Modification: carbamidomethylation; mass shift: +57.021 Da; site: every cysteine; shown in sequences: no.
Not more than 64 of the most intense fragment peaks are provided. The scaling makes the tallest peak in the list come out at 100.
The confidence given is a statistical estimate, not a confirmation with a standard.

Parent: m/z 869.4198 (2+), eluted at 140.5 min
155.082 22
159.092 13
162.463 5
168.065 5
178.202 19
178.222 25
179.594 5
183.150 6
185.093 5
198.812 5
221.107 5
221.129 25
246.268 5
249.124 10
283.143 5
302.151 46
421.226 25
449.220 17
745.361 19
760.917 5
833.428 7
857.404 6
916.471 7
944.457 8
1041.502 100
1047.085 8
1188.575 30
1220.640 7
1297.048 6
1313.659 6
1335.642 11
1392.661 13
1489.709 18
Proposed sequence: TFPGFFPSTFREFAS
Match probability: 0.99
Competing matches: none
Chemical formula: C85H112N18O22; Precursor mass error: +3.0 ppm; Bonds covered: 6 of 14; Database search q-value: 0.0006
Matched peaks: 155.08 int(PG); 185.09 int(PS); 221.13 a2; 249.12 b2; 302.15 int(FPG); 449.22 int(FPGF); 745.36 y13^2+; 944.46 y8; 1041.50 y9; 1188.58 y10; 1335.64 y11; 1392.66 y12; 1489.71 y13

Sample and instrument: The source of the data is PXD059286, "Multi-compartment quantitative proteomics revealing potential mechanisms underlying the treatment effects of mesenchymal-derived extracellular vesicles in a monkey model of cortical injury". The sample analysed here came from Macaca mulatta. Recorded for this sample: material: depleted plasma; health: cortical injury of primary motor cortex; time: 14 days after injury (before second infusion). Proteins were cut into peptides with trypsin. Measured on Orbitrap Fusion Lumos (HCD).